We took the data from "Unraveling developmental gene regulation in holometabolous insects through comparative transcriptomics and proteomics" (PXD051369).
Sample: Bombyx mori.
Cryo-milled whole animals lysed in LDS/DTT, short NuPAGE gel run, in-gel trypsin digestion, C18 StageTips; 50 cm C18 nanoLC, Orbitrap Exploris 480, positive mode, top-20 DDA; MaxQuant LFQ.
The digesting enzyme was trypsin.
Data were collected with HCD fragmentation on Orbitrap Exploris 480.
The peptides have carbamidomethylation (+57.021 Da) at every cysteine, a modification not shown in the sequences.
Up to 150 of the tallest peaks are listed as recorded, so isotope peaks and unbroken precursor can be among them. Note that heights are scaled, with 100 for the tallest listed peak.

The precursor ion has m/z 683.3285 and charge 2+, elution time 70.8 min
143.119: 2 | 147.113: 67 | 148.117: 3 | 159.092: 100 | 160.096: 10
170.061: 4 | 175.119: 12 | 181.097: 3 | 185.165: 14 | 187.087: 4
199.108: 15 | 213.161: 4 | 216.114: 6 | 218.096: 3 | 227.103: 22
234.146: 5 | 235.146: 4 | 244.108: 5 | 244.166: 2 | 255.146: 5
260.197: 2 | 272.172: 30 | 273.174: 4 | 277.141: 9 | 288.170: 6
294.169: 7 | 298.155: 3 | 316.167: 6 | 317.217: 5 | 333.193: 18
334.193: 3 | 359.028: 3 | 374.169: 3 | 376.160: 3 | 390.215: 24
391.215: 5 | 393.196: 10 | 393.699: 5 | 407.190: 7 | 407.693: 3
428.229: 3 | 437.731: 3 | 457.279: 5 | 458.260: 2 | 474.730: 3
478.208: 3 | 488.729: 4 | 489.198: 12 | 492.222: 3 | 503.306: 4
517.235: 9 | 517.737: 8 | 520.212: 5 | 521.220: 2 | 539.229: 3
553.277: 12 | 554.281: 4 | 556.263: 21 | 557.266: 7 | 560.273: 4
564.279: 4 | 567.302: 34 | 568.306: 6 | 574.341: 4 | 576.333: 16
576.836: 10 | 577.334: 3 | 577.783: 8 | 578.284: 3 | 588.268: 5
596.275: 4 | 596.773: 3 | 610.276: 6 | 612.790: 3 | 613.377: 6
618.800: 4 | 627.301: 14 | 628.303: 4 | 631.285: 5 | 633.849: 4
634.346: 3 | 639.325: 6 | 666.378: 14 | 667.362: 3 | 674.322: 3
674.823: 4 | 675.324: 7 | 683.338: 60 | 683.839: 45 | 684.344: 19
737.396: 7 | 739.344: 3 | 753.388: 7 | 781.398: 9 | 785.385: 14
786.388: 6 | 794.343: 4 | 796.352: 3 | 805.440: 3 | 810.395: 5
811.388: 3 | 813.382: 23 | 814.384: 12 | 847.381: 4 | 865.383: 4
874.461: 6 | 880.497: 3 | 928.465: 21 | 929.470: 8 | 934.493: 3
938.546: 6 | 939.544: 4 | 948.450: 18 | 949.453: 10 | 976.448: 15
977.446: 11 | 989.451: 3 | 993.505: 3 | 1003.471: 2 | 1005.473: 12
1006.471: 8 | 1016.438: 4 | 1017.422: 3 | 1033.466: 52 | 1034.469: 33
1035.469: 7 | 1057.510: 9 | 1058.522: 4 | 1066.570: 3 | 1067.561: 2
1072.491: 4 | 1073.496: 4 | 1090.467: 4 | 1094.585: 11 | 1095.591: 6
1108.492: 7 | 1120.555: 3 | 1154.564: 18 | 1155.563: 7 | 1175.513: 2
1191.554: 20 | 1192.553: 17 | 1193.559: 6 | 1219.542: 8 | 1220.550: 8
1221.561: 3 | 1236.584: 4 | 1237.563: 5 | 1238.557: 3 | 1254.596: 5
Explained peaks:
147.113,y1
148.117,y1 M+1
159.092,imm(W)
160.096,imm(W) M+1
216.114,GW-28 internal
244.108,GW internal
277.141,b2-17
294.169,b2
316.167,y2-17
333.193,y2
390.215,y3
391.215,y3 M+1
407.190,b6^2
407.693,b6^2 M+1
478.208,AWYG internal
488.729,b7^2
517.235,b8^2
517.737,b8^2 M+1
553.277,y4
554.281,y4 M+1
556.263,b4
557.266,b4 M+1
610.276,b9^2
627.301,b5
628.303,b5 M+1
674.322,precursor-18^2
674.823,precursor-17^2
675.324,precursor-17^2 M+1
785.385,a6
786.388,a6 M+1
796.352,b6-17
810.395,y6
813.382,b6
814.384,b6 M+1
948.450,a7
949.453,a7 M+1
976.448,b7
977.446,b7 M+1
1005.473,a8
1006.471,a8 M+1
1016.438,b8-17
1033.466,b8
1034.469,b8 M+1
1035.469,b8 M+2
1072.491,y8
1073.496,y8 M+1
1191.554,a9
1192.553,a9 M+1
1193.559,a9 M+2
1219.542,b9
1220.550,b9 M+1
1221.561,b9 M+2
Best hit: HRFDAWYGWK
Probability correct: 99%
Share of listed intensity explained: 49%
Cleavages seen: 7 of 9
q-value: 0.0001
Order not shown by the fragments: H1-R2, F3-D4